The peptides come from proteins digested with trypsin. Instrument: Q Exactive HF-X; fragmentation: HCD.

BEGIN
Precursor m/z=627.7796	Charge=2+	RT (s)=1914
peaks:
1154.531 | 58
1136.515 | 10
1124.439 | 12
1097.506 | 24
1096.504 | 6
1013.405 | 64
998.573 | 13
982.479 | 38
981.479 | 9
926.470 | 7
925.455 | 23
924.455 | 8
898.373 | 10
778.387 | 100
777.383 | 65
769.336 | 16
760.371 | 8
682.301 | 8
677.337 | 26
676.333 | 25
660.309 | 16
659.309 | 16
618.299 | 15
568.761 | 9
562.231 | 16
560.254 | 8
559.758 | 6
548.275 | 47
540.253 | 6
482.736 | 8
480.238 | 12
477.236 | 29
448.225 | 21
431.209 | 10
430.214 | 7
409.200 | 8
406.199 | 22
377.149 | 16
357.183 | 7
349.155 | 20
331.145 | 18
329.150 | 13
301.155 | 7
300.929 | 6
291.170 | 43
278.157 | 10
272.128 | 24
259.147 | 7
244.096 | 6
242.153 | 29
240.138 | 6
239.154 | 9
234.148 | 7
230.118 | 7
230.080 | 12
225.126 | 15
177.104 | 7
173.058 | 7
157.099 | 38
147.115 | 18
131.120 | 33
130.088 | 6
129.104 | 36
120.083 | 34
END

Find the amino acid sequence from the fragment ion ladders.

The 2+ precursor at m/z 627.7796 corresponds to a neutral mass of 1253.545 Da.

y ladder (C-terminus first), start = water + proton (19.018):
y1 147.115: +128.097 = K
y2 278.157: +131.042 = M
y3 409.200: +131.043 = M
y4 480.238: +71.038 = A
y6 682.301: +202.063 = a gap that fits A + M, or D + S (order open)
y7 769.336: +87.035 = S
y8 898.373: +129.037 = E
y9 1013.405: +115.032 = D
Last y ion to whole peptide (MH+): 241.15 = a gap that fits L/I + Q (order open)

b series, read from the N-terminus, starting from a proton (1.007):
b2 242.153: +241.146 = a gap that fits L/I + Q (order open)
b3 357.183: +115.030 = D

That gives [241.146]DES[202.063]AMMK; these steps do not settle the rest.

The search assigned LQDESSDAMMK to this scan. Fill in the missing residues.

The gap of 241.146 is LQ, calculated 241.143.
The gap of 202.063 is SD, calculated 202.059.
The whole peptide comes to 1253.527 Da, against 1253.545 measured.

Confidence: 99%
Fragment assignments: 129.104 = y1-H2O | 130.088 = y1-NH3 | 147.115 = y1 | 225.126 = b2-NH3 | 242.153 = b2 | 278.157 = y2 | 357.183 = b3 | 409.200 = y3 | 480.238 = y4 | 562.231 = y10-H2O^2+ | 682.301 = y6 | 769.336 = y7 | 898.373 = y8 | 1013.405 = y9 | 1124.439 = y10-NH3
Further peaks fit a co-eluting peptide: VGDGFTQAADGSK [z=2] - 157.099 = b2 | 234.148 = y2 | 272.128 = b3 | 291.170 = y3 | 329.150 = b4 | 406.199 = y4 | 477.236 = y5 | 548.275 = y6 | 676.333 = y7 | 777.383 = y8 | 924.455 = y9 | 981.479 = y10 | 1096.504 = y11